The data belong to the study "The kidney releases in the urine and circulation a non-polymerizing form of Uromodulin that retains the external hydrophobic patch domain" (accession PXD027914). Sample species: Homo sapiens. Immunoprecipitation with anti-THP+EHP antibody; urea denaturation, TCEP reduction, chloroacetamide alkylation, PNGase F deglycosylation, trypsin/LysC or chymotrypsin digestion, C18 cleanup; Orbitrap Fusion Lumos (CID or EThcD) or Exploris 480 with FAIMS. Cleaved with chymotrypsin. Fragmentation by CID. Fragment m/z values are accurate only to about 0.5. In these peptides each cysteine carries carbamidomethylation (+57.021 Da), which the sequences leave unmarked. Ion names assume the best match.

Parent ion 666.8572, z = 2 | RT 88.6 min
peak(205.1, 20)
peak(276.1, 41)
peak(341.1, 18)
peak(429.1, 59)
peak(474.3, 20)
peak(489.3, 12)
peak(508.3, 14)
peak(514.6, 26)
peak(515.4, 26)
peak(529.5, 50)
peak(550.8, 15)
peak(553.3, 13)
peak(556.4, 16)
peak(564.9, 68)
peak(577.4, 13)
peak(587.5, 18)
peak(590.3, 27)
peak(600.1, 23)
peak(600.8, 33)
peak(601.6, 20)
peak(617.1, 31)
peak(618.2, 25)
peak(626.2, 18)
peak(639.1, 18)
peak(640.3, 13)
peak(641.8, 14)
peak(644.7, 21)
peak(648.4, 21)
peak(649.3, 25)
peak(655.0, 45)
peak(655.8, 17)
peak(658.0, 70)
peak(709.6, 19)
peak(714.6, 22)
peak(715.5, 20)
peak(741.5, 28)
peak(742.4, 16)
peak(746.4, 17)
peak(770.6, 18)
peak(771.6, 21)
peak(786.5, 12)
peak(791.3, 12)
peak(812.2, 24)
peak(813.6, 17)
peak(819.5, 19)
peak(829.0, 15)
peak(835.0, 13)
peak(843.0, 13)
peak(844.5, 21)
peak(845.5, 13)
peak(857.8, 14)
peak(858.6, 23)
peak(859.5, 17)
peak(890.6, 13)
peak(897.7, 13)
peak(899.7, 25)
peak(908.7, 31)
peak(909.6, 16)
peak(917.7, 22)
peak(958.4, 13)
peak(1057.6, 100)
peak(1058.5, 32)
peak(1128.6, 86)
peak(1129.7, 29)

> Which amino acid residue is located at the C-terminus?
Residue: tryptophan (W).

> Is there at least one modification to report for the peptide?
No modifications to list.

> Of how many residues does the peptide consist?
Peptide length = 11 residues.

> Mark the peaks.
y1 +W (205.1); y4 +NVA (489.3); y6 +QE (746.4); b4 (474.3); b5 +L (587.5); b7 +QE (844.5); b9 +NV (1057.6); b9^2 (529.5); b10 +A (1128.6); b10^2 (564.9); y2 or a2 (276.1); y8 or b8 (958.4); p-H2O^2 (658.0); b7 M+1 (845.5); b9 M+1 (1058.5); b10 M+1 (1129.7)

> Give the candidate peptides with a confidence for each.
RFAVLQENVAW (99%)

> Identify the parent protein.
IgGFc-binding protein (FCGBP, Q9Y6R7), residues 1290 to 1300.

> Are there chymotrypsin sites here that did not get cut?
n = 2; after F2 and L5.